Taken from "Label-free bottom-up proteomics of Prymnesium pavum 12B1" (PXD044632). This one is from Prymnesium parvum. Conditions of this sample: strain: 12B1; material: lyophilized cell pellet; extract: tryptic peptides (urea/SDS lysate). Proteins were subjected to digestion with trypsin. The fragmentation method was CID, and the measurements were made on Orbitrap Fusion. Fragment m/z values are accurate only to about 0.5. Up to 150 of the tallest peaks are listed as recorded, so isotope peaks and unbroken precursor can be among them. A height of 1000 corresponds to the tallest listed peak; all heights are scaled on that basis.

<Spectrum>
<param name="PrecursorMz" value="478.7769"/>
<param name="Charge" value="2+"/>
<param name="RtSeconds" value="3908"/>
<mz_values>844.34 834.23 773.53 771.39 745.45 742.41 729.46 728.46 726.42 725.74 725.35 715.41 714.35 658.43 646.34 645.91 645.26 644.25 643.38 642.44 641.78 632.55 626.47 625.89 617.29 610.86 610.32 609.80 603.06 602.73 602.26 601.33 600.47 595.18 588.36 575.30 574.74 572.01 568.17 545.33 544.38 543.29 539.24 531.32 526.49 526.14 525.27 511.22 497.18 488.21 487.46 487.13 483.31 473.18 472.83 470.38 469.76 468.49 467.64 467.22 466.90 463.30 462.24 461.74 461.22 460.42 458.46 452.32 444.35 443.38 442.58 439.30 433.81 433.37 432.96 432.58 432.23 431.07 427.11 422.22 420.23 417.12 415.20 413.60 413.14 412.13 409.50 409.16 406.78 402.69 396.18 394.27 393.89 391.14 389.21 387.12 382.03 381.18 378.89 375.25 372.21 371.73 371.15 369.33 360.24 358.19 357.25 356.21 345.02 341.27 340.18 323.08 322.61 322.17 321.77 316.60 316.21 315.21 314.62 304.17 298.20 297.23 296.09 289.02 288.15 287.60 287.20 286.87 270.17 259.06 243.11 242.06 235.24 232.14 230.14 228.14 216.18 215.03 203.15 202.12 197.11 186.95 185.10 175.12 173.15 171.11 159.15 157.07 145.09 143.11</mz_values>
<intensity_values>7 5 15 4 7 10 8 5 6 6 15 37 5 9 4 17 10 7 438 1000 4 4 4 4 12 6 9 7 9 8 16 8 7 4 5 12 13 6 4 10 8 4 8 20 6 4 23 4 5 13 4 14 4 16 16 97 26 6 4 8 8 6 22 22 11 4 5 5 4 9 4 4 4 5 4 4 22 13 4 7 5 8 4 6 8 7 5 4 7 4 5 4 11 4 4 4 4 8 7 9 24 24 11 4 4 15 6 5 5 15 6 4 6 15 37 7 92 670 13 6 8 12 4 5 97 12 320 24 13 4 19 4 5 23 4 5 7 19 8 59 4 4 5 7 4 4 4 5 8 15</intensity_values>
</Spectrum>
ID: SGGIPISIGR
Match confidence: 90%
Modified residues: none
Explained intensity: 65%
Backbone bonds with an ion: 4 of 9
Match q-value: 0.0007
From protein: Glucosidase 2 subunit beta (AB1Y20_003050, A0AB34JAX5)
Location: 577-586
Organism: Prymnesium parvum
Residues the ladder does not order: S1-G3, P5-I6, S7-I8, G9-R10
Assignments:
m/z 232.14: y2
m/z 432.23: y4
m/z 642.44: y6
m/z 321.77: y6++
m/z 202.12: b3
m/z 315.21: b4
m/z 525.27: b6
m/z 287.20: a4
m/z 469.76: precursor-H2O++
m/z 526.14: b6 13C
m/z 643.38: y6 13C